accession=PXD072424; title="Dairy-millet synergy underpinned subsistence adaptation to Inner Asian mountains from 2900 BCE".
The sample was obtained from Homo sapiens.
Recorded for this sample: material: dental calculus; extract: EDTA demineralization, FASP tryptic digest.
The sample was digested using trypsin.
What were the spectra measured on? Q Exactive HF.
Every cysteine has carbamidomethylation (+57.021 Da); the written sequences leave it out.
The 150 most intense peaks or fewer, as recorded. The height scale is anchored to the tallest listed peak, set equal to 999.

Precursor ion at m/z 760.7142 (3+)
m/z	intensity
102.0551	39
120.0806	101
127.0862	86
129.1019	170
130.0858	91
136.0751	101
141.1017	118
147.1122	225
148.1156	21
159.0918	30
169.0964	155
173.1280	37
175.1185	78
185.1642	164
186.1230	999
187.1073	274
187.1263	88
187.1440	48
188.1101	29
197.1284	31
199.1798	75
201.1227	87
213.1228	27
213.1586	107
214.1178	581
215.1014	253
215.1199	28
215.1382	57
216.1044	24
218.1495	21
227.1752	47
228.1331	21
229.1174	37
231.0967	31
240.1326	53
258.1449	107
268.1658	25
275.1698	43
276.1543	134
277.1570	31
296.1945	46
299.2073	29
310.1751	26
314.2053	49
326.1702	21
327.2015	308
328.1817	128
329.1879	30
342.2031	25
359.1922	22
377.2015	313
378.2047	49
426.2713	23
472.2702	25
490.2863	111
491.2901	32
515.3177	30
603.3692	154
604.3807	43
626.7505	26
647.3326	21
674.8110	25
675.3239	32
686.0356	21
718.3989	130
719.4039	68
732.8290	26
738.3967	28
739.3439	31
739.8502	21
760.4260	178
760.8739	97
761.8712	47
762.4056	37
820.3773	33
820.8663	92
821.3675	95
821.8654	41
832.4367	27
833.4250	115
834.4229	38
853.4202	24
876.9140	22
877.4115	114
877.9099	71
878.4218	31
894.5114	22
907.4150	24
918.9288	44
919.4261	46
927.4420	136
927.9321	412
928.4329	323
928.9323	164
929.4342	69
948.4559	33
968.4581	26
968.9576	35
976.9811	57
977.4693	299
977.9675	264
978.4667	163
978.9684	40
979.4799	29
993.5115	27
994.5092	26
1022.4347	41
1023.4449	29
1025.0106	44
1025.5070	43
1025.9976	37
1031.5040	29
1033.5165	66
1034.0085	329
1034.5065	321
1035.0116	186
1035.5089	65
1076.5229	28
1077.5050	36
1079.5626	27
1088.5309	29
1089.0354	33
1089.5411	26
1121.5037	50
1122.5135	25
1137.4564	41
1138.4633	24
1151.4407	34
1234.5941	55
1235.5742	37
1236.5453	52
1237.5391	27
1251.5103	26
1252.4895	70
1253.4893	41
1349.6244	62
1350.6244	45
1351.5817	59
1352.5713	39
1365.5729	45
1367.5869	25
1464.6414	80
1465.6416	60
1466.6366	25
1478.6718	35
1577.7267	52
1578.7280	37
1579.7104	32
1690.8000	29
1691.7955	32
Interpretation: NVLVTLYERDEDN(+0.98)N(+0.98)LLTEK - 99%
Elemental formula: C98H158N24O38
Theoretical neutral mass: 2279.1169 Da
Precursor error: +1.7 ppm
Matched intensity: 67%
Bond coverage: 16 of 18
Protein match: SPARC (SPARC, P09486)
Position in protein: 173-191
Stretches of unproven order: N1-V2, R9-D10
Assignments:
147.1122  y1
276.1543  y2
377.2015  y3
490.2863  y4
603.3692  y5
718.3989  y6
833.4250  y7
948.4559  y8
1077.5050  y9
674.8110  y11++
739.3439  y12++
820.8663  y13++
877.4115  y14++
927.9321  y15++
977.4693  y16++
1034.0085  y17++
214.1178  b2
327.2015  b3
426.2713  b4
129.1019  y1-H2O
130.0858  y1-NH3
258.1449  y2-H2O
359.1922  y3-H2O
472.2702  y4-H2O
918.9288  y15-H2O++
968.4581  y16-H2O++
968.9576  y16-NH3++
1025.0106  y17-H2O++
310.1751  b3-NH3
186.1230  a2
299.2073  a3
173.1280  internal-VT-CO
185.1642  internal-VL-CO
187.1440  internal-TL-CO
197.1284  internal-TL-H2O
199.1798  internal-LL-CO
201.1227  internal-VT
213.1586  internal-VL
215.1382  internal-TL
227.1752  internal-LL
229.1174  internal-N(+0.98)L
231.0967  internal-TE
296.1945  internal-LVT-H2O
314.2053  internal-LVT
342.2031  internal-N(+0.98)LL
378.2047  internal-TLY
102.0551  E immonium
136.0751  Y immonium
148.1156  y1 M+1
187.1263  a2 M+1
215.1199  b2 M+1
277.1570  y2 M+1
491.2901  y4 M+1
719.4039  y6 M+1
739.8502  y12++ M+1
821.3675  y13++ M+1
821.8654  y13++ M+2
834.4229  y7 M+1
877.9099  y14++ M+1
919.4261  y15-H2O++ M+1
928.4329  y15++ M+1
928.9323  y15++ M+2
929.4342  y15++ M+3
977.9675  y16++ M+1
978.4667  y16++ M+2
978.9684  y16++ M+3
1025.5070  y17-H2O++ M+1
1034.5065  y17++ M+1
1035.0116  y17++ M+2
1035.5089  y17++ M+3